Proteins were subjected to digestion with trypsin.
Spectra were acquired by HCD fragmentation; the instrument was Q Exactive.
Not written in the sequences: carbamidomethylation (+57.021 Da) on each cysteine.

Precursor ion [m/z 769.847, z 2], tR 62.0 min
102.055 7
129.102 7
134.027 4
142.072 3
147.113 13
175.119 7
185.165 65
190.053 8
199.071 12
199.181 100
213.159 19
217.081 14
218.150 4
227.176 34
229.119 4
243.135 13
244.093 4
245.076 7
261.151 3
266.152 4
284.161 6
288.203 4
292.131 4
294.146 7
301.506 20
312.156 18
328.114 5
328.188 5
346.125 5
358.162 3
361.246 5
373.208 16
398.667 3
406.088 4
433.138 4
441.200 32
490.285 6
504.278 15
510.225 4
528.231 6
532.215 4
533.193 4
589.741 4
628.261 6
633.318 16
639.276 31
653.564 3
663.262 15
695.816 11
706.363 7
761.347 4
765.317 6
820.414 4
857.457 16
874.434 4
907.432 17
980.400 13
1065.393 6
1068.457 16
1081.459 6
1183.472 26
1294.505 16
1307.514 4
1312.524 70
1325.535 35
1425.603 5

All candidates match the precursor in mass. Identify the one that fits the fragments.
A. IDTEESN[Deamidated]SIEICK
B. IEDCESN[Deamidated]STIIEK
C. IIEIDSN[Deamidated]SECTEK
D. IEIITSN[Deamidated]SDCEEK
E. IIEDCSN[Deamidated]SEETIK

Candidate E.

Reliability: 85%
Peak identities: 102.055 (Imm-E), 129.102 (y1-H2O), 147.113 (y1), 199.181 (a2), 227.176 (b2), 328.114 (int. SEE-H2O), 346.125 (int. SEE), 358.162 (int. IED), 361.246 (y3), 490.285 (y4), 706.363 (y6), 761.347 (prec-NH3^2+), 1068.457 (y9), 1183.472 (y10), 1294.505 (y11-H2O), 1312.524 (y11), 1425.603 (y12)